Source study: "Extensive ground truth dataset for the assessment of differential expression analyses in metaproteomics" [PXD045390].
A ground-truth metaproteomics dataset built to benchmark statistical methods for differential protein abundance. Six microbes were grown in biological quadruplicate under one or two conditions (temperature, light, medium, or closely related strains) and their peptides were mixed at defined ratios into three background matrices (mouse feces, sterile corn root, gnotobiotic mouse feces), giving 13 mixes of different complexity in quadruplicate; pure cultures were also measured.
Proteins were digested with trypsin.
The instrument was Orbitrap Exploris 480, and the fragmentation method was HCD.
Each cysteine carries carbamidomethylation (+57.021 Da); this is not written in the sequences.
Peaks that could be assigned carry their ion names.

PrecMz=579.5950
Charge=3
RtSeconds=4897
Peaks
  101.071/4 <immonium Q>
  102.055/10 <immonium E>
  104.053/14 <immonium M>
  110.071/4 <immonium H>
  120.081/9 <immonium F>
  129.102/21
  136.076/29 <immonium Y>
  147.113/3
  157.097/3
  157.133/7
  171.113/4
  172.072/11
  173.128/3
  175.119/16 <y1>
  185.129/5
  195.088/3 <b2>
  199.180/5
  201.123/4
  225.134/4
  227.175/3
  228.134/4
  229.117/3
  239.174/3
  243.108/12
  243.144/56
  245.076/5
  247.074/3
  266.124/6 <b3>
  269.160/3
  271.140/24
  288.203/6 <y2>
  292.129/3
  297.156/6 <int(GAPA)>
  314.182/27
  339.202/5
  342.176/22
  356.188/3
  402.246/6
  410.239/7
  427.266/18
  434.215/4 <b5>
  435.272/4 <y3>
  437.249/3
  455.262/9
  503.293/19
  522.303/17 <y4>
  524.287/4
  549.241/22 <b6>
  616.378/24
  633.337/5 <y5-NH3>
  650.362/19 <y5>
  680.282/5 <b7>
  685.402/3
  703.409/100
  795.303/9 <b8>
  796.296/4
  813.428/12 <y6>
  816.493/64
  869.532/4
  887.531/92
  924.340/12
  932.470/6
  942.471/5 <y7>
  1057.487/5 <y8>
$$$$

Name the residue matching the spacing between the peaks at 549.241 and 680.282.
They sit 131.041 apart, and that matches methionine (M) (residue mass 131.040).

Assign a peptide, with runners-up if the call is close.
{"HGAPADMDEYQSFLR": 0.99}
Another precursor seems to contribute: GGGVALSLTNIR, charge 2, m/z 579.34; its peaks: b3 172.072, b4 271.140, b5 342.176, y3 402.246, b6 455.262, y4 503.293, y5 616.378, y6 703.409, y7 816.493, y8 887.531